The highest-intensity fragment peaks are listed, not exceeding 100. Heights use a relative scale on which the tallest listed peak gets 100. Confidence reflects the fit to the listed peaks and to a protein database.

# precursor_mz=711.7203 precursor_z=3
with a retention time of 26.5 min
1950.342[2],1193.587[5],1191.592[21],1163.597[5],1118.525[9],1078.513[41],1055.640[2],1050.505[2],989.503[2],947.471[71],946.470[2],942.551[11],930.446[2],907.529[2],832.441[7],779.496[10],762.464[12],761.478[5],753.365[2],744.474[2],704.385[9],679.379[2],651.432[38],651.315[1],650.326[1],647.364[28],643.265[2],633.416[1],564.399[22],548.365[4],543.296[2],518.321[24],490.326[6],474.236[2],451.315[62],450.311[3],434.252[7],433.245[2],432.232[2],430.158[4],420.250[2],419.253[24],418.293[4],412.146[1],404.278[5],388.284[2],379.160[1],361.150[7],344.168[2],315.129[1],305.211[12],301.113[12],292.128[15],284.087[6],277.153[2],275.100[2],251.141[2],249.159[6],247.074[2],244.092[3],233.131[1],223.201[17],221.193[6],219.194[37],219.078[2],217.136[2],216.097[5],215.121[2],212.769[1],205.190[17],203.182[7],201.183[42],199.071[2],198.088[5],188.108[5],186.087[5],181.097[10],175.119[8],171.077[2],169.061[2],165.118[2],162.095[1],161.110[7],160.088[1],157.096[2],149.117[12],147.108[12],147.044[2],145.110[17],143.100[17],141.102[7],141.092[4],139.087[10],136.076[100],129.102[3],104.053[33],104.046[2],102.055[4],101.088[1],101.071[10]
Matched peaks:
immonium Q 101.07
immonium E 102.06
immonium M 104.05
immonium Y 136.08
int. GQ 186.09
int. QS-H2O 198.09
int. QS 216.10
int. DM-CO 219.08
int. QD 244.09
int. DM 247.07
int. LY-CO 249.16
int. LY 277.15
int. YQ 292.13
int. GQD 301.11
whole tag 305.21
int. EGQ 315.13
int. YQS-H2O 361.15
int. YQS 379.16
b1 419.25
int. EGQD 430.16
y1 451.32
a2 490.33
b2 518.32
y2 564.40
y3-H2O 633.42
b3 647.36
y3 651.43
b4 704.39
y4-H2O 761.48
y4-NH3 762.46
y4 779.50
b5 832.44
b6-NH3 930.45
y5 942.55
b6 947.47
y6 1055.64
b7 1078.51
a8 1163.60
b8 1191.59
Leading candidate: (itraq8)-NVEGQDMLYQSLK(itraq8)
Chance of being right: 99%
Elemental formula: C79[13C]14H153N23[15N]2O29S | Monoisotopic mass: 2132.1397 Da | Precursor mass error: -0.3 ppm | Bonds covered: 12 of 12 | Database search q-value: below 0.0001 | Residues whose order the peaks leave open: none

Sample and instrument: This one is from Acanthochromis polyacanthus. Proteolysis: trypsin. MS instrument: Q Exactive HF.